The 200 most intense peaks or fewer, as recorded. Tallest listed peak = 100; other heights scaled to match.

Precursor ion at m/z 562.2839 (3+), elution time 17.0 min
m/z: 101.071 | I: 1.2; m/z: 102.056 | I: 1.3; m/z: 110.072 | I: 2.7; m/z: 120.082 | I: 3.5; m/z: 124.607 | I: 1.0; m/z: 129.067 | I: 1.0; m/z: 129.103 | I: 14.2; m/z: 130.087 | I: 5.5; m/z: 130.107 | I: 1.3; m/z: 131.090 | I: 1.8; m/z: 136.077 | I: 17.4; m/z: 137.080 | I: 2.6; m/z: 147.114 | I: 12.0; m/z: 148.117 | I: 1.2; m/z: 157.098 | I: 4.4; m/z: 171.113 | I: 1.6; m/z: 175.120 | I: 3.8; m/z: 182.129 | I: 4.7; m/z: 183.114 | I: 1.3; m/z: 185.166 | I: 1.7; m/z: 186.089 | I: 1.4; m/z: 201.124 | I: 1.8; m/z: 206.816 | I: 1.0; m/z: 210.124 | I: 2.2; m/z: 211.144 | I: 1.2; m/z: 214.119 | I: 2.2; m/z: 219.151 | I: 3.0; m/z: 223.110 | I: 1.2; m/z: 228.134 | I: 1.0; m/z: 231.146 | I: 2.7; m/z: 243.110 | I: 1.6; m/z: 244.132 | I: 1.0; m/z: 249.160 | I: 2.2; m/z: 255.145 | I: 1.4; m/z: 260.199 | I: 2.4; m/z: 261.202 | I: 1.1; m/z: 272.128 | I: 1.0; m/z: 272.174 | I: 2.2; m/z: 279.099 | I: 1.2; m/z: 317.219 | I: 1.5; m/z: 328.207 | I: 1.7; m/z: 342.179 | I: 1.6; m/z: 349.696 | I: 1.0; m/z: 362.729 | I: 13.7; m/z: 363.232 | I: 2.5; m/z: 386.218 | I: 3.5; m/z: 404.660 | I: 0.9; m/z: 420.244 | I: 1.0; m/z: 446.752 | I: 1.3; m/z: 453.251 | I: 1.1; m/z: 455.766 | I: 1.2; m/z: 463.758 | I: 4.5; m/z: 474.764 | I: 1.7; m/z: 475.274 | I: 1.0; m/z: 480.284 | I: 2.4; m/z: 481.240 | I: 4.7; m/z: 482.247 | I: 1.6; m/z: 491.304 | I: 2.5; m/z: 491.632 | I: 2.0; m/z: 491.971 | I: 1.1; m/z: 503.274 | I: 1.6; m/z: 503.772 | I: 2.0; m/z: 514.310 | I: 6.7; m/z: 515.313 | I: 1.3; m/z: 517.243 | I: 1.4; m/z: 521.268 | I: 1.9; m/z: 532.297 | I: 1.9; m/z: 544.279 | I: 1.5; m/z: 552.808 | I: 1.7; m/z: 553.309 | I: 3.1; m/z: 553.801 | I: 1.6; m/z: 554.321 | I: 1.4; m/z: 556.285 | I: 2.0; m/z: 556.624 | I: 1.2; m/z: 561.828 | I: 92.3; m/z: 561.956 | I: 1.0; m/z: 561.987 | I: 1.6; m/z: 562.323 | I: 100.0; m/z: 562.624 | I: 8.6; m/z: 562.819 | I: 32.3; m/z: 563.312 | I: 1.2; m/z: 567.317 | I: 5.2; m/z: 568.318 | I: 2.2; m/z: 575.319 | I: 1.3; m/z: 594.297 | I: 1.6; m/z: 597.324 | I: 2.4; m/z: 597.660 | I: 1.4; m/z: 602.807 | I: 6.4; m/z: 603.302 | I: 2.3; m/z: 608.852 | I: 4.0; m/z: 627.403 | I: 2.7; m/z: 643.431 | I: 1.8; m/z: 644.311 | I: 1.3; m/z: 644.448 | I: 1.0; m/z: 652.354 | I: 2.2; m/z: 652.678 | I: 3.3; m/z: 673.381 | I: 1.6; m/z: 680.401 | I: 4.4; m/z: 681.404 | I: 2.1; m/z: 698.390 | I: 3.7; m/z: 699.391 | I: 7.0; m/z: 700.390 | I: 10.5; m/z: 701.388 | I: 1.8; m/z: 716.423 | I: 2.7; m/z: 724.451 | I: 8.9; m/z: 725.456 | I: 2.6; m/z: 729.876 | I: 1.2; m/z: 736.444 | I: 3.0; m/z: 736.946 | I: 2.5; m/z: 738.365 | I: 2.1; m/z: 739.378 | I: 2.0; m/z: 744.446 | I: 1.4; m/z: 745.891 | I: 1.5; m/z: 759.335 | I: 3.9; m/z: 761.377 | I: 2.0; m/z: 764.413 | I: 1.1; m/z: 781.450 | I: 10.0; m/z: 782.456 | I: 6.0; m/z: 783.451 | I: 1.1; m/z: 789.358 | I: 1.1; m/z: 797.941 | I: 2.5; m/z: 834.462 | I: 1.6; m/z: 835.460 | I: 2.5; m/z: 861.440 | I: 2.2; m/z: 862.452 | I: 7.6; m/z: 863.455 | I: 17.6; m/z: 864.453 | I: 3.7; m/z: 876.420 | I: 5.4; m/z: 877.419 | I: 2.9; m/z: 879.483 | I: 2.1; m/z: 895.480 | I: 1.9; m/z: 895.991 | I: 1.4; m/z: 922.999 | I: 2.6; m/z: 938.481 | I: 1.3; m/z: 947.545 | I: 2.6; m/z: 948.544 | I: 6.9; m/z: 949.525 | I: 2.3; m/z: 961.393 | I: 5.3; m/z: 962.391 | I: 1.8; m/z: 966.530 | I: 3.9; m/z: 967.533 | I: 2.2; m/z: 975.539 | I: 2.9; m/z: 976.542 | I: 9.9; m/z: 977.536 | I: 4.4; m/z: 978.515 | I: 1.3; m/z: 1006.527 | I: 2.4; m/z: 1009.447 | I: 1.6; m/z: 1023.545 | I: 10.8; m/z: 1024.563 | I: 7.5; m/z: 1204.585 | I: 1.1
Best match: QVD[Dehydrated]GVYDSDPLKNPR
Estimated probability: 0.45
Alternatives: QVDGVYD[Dehydrated]SDPLKNPR, probability 0.25
What each peak is (top candidate): 136.08 (immonium Y), 362.73 (y6²⁺), 1023.55 (y9-H2O), 724.45 (y6), 514.31 (y4), 602.81 (y10²⁺), 961.39 (b9), 481.24 (b5), 463.76 (y8²⁺), 759.34 (b7), 175.12 (y1), 386.22 (y3), 627.40 (y5), 137.08 (immonium Y 13C), 725.46 (y6 13C), 363.23 (y6²⁺ 13C), 210.12 (b2-H2O), 272.17 (y2), 556.29 (precursor-H2O³⁺), 521.27 (y9²⁺), 962.39 (b9 13C), 482.25 (b5 13C), 594.30 (y10-NH3²⁺), 255.15 (y2-NH3), 515.31 (y4 13C), 644.31 (b6), 556.62 (precursor-H2O³⁺ 13C), 101.07 (a1), 453.25 (a5), 1204.59 (y10), 228.13 (b2), 420.24 (y7²⁺)

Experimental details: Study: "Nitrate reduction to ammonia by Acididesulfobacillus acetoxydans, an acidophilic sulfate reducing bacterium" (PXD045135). Organism(s): Acididesulfobacillus acetoxydans. The sample: strain: DSM 29876; material: cells; medium: anoxic basal medium with glycerol and yeast extract; time: mid-exponential phase; treatment: nitrate as electron acceptor (20 mM nitrate). The digest was prepared with trypsin. Fragmentation: HCD; instrument: Orbitrap Exploris 480.